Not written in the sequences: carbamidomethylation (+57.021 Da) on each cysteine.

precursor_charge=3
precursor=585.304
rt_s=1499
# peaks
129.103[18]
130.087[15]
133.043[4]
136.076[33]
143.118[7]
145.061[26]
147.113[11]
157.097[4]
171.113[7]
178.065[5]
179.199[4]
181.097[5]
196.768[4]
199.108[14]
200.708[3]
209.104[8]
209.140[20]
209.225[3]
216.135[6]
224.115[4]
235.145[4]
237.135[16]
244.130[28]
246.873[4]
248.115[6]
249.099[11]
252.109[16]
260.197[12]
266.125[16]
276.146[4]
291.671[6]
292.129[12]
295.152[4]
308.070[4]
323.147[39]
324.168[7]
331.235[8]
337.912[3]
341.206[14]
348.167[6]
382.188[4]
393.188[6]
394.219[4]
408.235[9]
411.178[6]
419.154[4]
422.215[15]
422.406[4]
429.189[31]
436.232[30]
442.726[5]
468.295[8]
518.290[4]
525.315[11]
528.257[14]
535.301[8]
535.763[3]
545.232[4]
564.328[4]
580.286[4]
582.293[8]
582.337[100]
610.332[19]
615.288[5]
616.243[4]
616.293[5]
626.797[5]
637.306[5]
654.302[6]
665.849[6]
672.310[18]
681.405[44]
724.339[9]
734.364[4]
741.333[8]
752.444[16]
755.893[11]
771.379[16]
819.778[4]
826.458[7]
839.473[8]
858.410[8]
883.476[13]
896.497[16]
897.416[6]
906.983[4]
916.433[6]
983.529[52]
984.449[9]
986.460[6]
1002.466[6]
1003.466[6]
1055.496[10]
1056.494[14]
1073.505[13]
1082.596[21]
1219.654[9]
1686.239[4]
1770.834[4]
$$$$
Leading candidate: SGVYQHVSGSAVGGHAIK (confident)
PTMs: none | Formula: C76H120N24O24 | Theoretical neutral mass: 1752.8907 Da | Matched intensity: 71% | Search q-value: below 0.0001 | Protein match: Cathepsin B (ctsba, A0A8C4DVG5) | Protein positions: 267-284 | Precursor neutral mass: 1752.890 Da
Ions assigned:
| m/z | ion |
|---|---|
| 129.103 | y1-H2O |
| 130.087 | y1-NH3 |
| 136.076 | immonium Y |
| 143.118 | int. AV-CO |
| 145.061 | b2 |
| 147.113 | y1 |
| 157.097 | int. GV |
| 171.113 | int. AV |
| 209.104 | int. HA |
| 209.140 | int. HV-CO |
| 216.135 | a3 |
| 237.135 | int. HV |
| 244.130 | b3 |
| 252.109 | int. GGH |
| 260.197 | y2 |
| 266.125 | int. QH |
| 291.671 | y6²⁺ |
| 292.129 | int. YQ |
| 323.147 | int. GGHA |
| 324.168 | int. HVS |
| 331.235 | y3 |
| 341.206 | y7²⁺ |
| 429.189 | int. YQH |
| 468.295 | y4 |
| 525.315 | y5 |
| 528.257 | int. VYQH |
| 582.337 | y6 |
| 610.332 | y13²⁺ |
| 654.302 | b6-H2O |
| 665.849 | y14-NH3²⁺ |
| 672.310 | b6 |
| 681.405 | y7 |
| 752.444 | y8 |
| 755.893 | y15²⁺ |
| 771.379 | b7 |
| 839.473 | y9 |
| 858.410 | b8 |
| 896.497 | y10 |
| 897.416 | b9-H2O |
| 983.529 | y11 |
| 984.449 | b10-H2O |
| 1002.466 | b10 |
| 1003.466 | b10 M+1 |
| 1055.496 | b11-H2O |
| 1073.505 | b11 |
| 1082.596 | y12 |
| 1219.654 | y13 |

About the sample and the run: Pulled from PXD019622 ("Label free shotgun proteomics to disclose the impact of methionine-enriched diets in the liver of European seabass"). Source species: Dicentrarchus labrax. Conditions of this sample: material: liver; time: 85 days of feeding. Digest: trypsin. Which instrument? Q Exactive.